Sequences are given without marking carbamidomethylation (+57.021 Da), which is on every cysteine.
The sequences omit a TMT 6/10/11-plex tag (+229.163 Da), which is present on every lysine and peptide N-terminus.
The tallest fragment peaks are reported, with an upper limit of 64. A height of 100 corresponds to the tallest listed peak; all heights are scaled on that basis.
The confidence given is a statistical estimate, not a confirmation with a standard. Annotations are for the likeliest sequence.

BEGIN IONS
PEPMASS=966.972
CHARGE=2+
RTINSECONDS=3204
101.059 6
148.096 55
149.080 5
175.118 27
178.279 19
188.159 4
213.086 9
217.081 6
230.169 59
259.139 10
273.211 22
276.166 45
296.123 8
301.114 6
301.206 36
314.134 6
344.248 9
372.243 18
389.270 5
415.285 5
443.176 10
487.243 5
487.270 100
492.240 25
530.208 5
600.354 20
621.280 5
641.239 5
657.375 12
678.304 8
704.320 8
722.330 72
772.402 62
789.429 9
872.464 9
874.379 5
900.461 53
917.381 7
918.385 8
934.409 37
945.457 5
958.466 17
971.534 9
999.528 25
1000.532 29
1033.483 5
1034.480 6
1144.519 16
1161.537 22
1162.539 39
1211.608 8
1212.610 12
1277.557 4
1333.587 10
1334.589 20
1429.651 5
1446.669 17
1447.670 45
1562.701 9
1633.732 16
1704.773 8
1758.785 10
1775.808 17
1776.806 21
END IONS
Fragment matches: 175.118: y1; 276.166: y2; 492.240: y4; 621.280: y5; 722.330: y6; 934.409: y8; 1033.483: y9; 1161.537: y10; 1333.587: y12; 1446.669: y13; 301.206: b1; 372.243: b2; 487.270: b3; 600.354: b4; 657.375: b5; 772.402: b6; 900.461: b7; 999.528: b8; 1211.608: b10; 259.139: y2-NH3; 704.320: y6-H2O; 917.381: y8-NH3; 1144.519: y10-NH3; 1429.651: y13-NH3; 273.211: a1; 344.248: a2; 872.464: a7; 971.534: a8; 213.086: internal PD; 217.081: internal DT; 296.123: internal PDT-H2O; 301.114: internal GDQ; 314.134: internal PDT; 443.176: internal PDTE; 530.208: internal PDTES; 230.169: tag ion; 918.385: y8-NH3 isotope; 1000.532: b8 isotope; 1034.480: y9 isotope; 1212.610: b10 isotope
Match: AADLGDQVPDTESETR - 0.99
Modifications: only the fixed ones
Elemental formula: C76[13C]4H130N21[15N]O33
Calculated monoisotopic mass: 1931.9275 Da
Intensity explained: 72%
Cleavages seen: 13 of 15
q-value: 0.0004
Measured neutral mass: 1931.929 Da
Peptide ends: one end was not made by the enzyme

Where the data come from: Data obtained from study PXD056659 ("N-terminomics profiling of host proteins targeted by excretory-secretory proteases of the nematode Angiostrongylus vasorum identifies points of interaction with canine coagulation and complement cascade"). The study covers Canis lupus familiaris and Angiostrongylus vasorum. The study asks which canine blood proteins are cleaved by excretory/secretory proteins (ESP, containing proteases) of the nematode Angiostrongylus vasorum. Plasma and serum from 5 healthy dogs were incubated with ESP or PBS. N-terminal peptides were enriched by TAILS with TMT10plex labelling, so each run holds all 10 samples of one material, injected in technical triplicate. Experimental condition: material: serum; health: healthy; tmt channels: Angiostrongylus vasorum ESP-treated and PBS control, 5 dogs each; extract: post-polymer N-terminal peptides (TAILS). For digestion, trypsin was used. Data were collected with HCD fragmentation on Orbitrap Fusion Lumos.